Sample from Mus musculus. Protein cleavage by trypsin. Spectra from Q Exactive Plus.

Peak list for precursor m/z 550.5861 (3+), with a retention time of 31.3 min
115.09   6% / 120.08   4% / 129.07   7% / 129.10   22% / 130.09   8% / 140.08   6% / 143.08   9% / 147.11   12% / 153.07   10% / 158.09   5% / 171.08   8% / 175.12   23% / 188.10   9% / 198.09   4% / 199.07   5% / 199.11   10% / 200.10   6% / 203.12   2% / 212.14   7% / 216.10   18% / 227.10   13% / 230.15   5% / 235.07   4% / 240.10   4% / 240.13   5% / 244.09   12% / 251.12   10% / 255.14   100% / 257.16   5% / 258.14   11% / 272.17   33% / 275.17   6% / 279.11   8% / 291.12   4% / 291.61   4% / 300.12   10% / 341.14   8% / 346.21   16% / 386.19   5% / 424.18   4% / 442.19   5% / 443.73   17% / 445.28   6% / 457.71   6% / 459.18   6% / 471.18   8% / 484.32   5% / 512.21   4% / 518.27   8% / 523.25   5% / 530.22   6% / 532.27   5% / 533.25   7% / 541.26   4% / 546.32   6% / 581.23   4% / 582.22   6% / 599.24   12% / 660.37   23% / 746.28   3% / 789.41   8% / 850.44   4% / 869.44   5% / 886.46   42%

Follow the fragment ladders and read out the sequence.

The neutral mass calculated from the precursor m/z 550.5861 and charge 3+ is 1648.736 Da.

Start at 19.018 (water plus a proton) and follow the y series from the C-terminus:
y1 147.11: +128.09 = K
y2 275.17: +128.06 = Q
y3 346.21: +71.04 = A
y4 445.28: +99.07 = V
y5 546.32: +101.04 = T
y6 660.37: +114.05 = N
y7 789.41: +129.04 = E
y8 886.46: +97.05 = P
End of the y ladder to MH+: 763.28 = a gap, left open

b series, reading in from the N-terminus, initial value a proton (1.007):
b2 216.10: +215.09 = perhaps N + T, or Q + S (order unknown)
b4 459.18: +243.08 = perhaps D + Q, or E + N (order unknown)
b5 530.22: +71.04 = A

Across the two ladders, b 530.22 to the complement of y 886.46: 234.07 = perhaps M(+15.99) + S (order unknown)

Partial sequence: [gap 215.09][gap 243.08]A[gap 234.07]PENTVAQK.

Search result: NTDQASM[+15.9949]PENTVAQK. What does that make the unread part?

NT accounts for the 215.09 gap (calc. 215.091).
DQ accounts for the 243.08 gap (calc. 243.086).
SM[+15.9949] accounts for the 234.07 gap (calc. 234.067).
Whole peptide: calculated 1648.736 Da, measured 1648.736.

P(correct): 99%
Annotated peaks: 129.10 [y1-H2O] | 130.09 [y1-NH3] | 147.11 [y1] | 188.10 [a2] | 198.09 [b2-H2O] | 199.07 [b2-NH3] | 216.10 [b2] | 257.16 [y2-H2O] | 258.14 [y2-NH3] | 275.17 [y2] | 341.14 [internal PEN] | 346.21 [y3] | 442.19 [internal PENT] | 443.73 [y8²⁺] | 445.28 [y4] | 459.18 [b4] | 512.21 [b5-H2O] | 530.22 [b5] | 541.26 [internal PENTV] | 546.32 [y5] | 599.24 [b6-H2O] | 660.37 [y6] | 746.28 [b7-H2O] | 789.41 [y7] | 869.44 [y8-NH3] | 886.46 [y8]